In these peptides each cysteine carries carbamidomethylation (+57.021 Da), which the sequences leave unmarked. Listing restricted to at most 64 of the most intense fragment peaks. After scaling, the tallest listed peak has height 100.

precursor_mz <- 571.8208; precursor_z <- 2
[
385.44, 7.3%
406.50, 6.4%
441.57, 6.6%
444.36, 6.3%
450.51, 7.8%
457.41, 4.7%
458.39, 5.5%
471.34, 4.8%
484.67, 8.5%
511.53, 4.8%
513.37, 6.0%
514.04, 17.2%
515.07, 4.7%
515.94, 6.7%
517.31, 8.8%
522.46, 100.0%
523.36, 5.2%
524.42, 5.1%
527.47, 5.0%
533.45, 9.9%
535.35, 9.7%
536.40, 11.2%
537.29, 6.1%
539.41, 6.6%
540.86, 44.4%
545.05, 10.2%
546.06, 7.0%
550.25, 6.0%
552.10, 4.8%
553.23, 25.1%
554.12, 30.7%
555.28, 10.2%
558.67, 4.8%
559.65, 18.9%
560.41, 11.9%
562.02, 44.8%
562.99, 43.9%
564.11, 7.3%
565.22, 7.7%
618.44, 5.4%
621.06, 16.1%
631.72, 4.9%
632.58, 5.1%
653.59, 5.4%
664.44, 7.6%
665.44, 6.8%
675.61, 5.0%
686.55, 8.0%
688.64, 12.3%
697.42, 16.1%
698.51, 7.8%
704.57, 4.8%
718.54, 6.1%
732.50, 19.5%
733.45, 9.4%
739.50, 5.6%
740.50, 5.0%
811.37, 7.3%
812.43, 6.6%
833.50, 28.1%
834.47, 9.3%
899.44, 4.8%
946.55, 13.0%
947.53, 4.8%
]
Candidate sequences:
1) VPITNCAIVR | very high, 99%
Modifications: only the fixed ones | Formula: C49H87N15O14S | Error: -0.6 ppm | Matched intensity: 25% | Bonds covered: 6 of 9 | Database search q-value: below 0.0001 | Precursor neutral mass: 1141.627 Da
Matched peaks:
[
385.44, 7.3% (unassigned)
406.50, 6.4% (unassigned)
441.57, 6.6% (unassigned)
444.36, 6.3% (unassigned)
450.51, 7.8% (unassigned)
457.41, 4.7% (unassigned)
458.39, 5.5% (y4)
471.34, 4.8% (unassigned)
484.67, 8.5% (unassigned)
511.53, 4.8% (unassigned)
513.37, 6.0% (unassigned)
514.04, 17.2% (unassigned)
515.07, 4.7% (unassigned)
515.94, 6.7% (unassigned)
517.31, 8.8% (unassigned)
522.46, 100.0% (y9++)
523.36, 5.2% (unassigned)
524.42, 5.1% (unassigned)
527.47, 5.0% (unassigned)
533.45, 9.9% (unassigned)
535.35, 9.7% (unassigned)
536.40, 11.2% (unassigned)
537.29, 6.1% (unassigned)
539.41, 6.6% (unassigned)
540.86, 44.4% (unassigned)
545.05, 10.2% (unassigned)
546.06, 7.0% (unassigned)
550.25, 6.0% (unassigned)
552.10, 4.8% (unassigned)
553.23, 25.1% (unassigned)
554.12, 30.7% (unassigned)
555.28, 10.2% (unassigned)
558.67, 4.8% (unassigned)
559.65, 18.9% (unassigned)
560.41, 11.9% (unassigned)
562.02, 44.8% (unassigned)
562.99, 43.9% (unassigned)
564.11, 7.3% (unassigned)
565.22, 7.7% (unassigned)
618.44, 5.4% (y5)
621.06, 16.1% (unassigned)
631.72, 4.9% (unassigned)
632.58, 5.1% (unassigned)
653.59, 5.4% (unassigned)
664.44, 7.6% (unassigned)
665.44, 6.8% (unassigned)
675.61, 5.0% (unassigned)
686.55, 8.0% (unassigned)
688.64, 12.3% (unassigned)
697.42, 16.1% (unassigned)
698.51, 7.8% (unassigned)
704.57, 4.8% (unassigned)
718.54, 6.1% (unassigned)
732.50, 19.5% (y6)
733.45, 9.4% (y6 isotope)
739.50, 5.6% (unassigned)
740.50, 5.0% (unassigned)
811.37, 7.3% (unassigned)
812.43, 6.6% (unassigned)
833.50, 28.1% (y7)
834.47, 9.3% (y7 isotope)
899.44, 4.8% (unassigned)
946.55, 13.0% (y8)
947.53, 4.8% (y8 isotope)
]

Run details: Biological source: Magallana gigas. Sample details: material: gill mitochondria; extract: phosphoprotein-enriched mitochondrial proteins. Proteins were cut into peptides with trypsin. Fragment masses are of low resolution, good to about 0.5 m/z.